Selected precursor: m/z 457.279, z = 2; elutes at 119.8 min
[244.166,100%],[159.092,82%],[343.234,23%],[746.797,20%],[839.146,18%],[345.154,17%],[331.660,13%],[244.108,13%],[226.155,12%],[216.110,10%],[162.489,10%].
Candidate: GWTLIVPK, confident, 98%
Mods: none; Cleavages seen: 4 of 7; Order not fixed by the main ion series: G1-W2, P7-K8
Ions assigned:
[244.166,100%] <y2>,[159.092,82%] <W immonium>,[343.234,23%] <y3>,[746.797,20%] <none>,[839.146,18%] <none>,[345.154,17%] <b3>,[331.660,13%] <none>,[244.108,13%] <b2>,[226.155,12%] <y2-H2O>,[216.110,10%] <a2>,[162.489,10%] <none>.

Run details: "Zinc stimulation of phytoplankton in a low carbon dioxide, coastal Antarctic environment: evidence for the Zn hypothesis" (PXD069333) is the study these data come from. Shipboard incubation experiments with natural coastal Antarctic phytoplankton communities tested whether zinc, iron and vitamin B12 limit growth. Seawater was amended with iron, zinc, B12, combinations, or the iron chelator desferrioxamine B, and the biomass was analysed by metaproteomics to detect zinc and iron stress proteins. The sample was digested using trypsin. Acquired on Orbitrap Fusion.